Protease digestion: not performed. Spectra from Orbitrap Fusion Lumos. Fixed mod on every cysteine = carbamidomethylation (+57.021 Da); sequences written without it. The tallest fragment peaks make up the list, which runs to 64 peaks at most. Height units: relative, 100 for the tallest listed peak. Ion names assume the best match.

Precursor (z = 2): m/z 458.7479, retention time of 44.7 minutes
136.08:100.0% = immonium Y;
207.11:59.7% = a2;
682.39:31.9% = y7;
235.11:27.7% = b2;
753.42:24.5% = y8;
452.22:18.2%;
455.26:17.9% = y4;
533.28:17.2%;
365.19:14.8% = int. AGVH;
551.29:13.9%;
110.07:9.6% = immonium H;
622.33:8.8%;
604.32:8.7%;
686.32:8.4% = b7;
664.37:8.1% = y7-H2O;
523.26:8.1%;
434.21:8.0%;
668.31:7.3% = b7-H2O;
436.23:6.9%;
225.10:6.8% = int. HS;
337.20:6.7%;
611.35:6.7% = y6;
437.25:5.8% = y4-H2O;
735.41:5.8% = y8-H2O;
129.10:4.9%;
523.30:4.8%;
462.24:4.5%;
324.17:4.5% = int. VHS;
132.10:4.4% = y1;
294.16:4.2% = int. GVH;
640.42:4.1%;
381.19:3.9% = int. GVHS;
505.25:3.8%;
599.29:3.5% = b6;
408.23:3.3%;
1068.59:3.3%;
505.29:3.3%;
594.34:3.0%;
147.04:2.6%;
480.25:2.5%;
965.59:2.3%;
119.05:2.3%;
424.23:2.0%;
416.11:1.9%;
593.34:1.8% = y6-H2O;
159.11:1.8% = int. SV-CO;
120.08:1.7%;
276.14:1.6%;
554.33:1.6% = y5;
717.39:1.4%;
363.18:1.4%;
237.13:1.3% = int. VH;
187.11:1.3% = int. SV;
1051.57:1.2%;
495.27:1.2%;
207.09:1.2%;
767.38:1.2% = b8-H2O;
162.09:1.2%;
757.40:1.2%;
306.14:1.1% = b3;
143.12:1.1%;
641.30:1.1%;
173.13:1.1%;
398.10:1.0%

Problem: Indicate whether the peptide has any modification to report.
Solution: No.

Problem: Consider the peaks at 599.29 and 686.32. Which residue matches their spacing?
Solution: Between the peaks lies a gap of 87.03, matching serine (S), for which the residue mass is 87.03.

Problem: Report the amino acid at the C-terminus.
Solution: It is leucine or isoleucine (L/I).

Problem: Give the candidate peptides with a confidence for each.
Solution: YAAGVHSVL 99%

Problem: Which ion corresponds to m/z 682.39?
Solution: The ion y7 gives the peak at m/z 682.39; it corresponds to the last 7 residues (AGVHSVL), charge 1+.

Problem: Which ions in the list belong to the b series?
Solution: b2, b3, b6 and b7.